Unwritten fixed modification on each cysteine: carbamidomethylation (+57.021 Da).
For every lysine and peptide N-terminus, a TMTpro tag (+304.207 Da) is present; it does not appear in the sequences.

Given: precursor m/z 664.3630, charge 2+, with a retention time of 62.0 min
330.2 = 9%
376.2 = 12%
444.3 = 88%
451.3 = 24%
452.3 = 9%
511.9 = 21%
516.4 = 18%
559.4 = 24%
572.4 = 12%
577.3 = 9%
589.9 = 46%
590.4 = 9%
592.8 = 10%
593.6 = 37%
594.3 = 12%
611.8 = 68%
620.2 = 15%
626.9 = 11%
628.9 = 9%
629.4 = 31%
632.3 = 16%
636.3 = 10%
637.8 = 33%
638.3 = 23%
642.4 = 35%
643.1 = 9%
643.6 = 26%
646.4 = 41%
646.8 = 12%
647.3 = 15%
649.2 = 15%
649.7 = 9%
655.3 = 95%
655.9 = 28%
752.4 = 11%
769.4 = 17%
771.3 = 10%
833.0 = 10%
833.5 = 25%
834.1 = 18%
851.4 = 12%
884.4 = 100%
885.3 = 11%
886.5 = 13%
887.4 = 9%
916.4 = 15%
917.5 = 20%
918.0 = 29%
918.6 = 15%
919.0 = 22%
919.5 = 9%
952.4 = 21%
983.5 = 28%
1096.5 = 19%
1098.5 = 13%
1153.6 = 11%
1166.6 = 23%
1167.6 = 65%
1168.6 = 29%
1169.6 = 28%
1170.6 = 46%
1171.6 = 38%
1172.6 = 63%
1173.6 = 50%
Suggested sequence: ATYEDVLGR (high)
PTMs: only the fixed ones
Precursor mass error: +0.8 ppm
Backbone bonds with an ion: 7 of 8
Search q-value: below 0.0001
Taxon: Streptomyces formicae
Measured neutral mass: 1326.711 Da
Assigned peaks:
376.2	b1
444.3	y4
559.4	y5
655.3	p-H2O²⁺
769.4	b4
833.5	y7-H2O
851.4	y7
884.4	b5
885.3	b5 iso1
952.4	y8
983.5	b6
1096.5	b7
1153.6	b8

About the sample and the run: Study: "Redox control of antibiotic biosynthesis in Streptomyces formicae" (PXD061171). The specimen is from Streptomyces formicae. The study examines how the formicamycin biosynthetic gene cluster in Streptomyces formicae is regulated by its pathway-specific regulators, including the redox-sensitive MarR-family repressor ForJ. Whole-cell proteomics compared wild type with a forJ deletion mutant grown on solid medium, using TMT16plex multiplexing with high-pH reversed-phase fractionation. The sample: material: whole-cell biomass; medium: SFM agar; time: 5 days growth. Proteins were subjected to digestion with trypsin. Note that the data were acquired on Orbitrap Eclipse with CID fragmentation. Fragment tolerance: 0.5 m/z.